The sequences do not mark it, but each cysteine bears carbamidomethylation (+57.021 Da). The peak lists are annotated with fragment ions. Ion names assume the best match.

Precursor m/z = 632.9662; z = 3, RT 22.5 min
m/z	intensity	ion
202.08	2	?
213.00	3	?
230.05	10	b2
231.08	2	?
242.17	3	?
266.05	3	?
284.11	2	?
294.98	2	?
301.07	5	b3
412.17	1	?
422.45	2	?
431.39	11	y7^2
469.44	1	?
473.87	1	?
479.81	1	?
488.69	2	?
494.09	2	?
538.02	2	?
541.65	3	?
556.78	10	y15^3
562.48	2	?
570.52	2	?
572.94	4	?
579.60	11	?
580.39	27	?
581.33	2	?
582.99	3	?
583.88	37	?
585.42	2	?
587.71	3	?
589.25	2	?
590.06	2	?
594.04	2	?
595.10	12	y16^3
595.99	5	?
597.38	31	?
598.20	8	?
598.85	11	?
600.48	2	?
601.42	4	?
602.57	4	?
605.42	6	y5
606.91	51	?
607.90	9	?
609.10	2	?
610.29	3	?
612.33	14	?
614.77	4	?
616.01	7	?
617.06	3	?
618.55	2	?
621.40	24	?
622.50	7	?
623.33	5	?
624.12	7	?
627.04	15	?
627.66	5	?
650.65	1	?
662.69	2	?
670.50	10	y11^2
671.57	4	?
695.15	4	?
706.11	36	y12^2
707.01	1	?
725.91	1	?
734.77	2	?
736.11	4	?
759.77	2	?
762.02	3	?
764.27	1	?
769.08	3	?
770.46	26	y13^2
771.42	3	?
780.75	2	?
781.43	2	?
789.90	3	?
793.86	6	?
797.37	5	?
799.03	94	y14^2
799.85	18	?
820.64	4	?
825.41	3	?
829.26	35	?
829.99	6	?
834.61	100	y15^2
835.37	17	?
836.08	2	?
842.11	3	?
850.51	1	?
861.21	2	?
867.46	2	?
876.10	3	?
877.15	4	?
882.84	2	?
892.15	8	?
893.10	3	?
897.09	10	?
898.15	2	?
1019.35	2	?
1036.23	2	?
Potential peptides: {"NDAGEASFEDKKDEITK": "99%"}
Mods: none | Precursor error: +1.0 ppm | Cleavages seen: 8 of 16 | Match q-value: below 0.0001 | Measured neutral mass: 1895.877 Da | Order not shown by the fragments: S7-D10, D13-K17

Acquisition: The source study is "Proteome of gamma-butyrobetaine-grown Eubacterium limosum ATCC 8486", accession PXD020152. Source organism: Eubacterium limosum. Conditions of this sample: strain: ATCC 8486; genome: CP019962.1; material: cells; treatment: gamma-butyrobetaine as growth substrate; dose: 50 mM; medium: defined anaerobic low salt medium. The proteins underwent trypsin digestion. These spectra were measured on Orbitrap Fusion. Expect fragment mass errors of up to 0.5 m/z.